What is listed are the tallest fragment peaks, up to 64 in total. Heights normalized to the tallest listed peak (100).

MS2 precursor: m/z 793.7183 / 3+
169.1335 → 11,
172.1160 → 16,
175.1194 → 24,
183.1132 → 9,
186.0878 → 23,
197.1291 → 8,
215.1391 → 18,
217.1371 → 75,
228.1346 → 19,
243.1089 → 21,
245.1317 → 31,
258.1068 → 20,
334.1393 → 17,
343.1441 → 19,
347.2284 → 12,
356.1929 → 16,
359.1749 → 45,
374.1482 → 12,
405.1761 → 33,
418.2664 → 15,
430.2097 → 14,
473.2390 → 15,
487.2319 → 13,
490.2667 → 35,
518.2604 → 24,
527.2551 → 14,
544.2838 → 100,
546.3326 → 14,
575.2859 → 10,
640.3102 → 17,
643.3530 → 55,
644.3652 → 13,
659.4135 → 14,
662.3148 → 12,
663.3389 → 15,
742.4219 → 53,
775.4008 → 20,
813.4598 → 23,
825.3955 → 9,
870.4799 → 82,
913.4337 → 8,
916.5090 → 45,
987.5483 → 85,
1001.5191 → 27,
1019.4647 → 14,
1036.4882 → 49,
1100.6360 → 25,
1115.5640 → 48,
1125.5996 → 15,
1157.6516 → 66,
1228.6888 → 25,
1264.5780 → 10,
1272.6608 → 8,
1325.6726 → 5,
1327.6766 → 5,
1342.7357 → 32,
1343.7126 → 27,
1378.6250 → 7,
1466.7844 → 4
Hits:
* GPMPSGIQGPNPMNMGAVVPQGSR (90%)
Modified residues: none | Elemental formula: C99H163N31O31S3 | Calculated monoisotopic mass: 2378.1293 Da | Matched intensity: 44% | Bond coverage: 11 of 23 | Organism: Mus musculus | Measured neutral mass: 2378.133 Da
Annotated peaks:
ion	m/z
y1	175.1194
internal GAV	228.1346
internal NPM	343.1441
internal GIQG	356.1929
internal MGAV	359.1749
internal NMGA	374.1482
y4-NH3	430.2097
y5-NH3	527.2551
y5	544.2838
b7	640.3102
y6	643.3530
y7	742.4219
y8	813.4598
b9	825.3955
y9	870.4799
y10	1001.5191
b11-NH3	1019.4647
b11	1036.4882
y11	1115.5640
b13	1264.5780
b14	1378.6250

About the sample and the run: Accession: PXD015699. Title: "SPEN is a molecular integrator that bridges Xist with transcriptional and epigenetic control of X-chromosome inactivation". This one is from Mus musculus. Experimental condition: material: nuclear extract; extract: GFP-trap immunoprecipitate. The sample was digested using trypsin. Instrument = Q Exactive HF-X; fragmentation = HCD.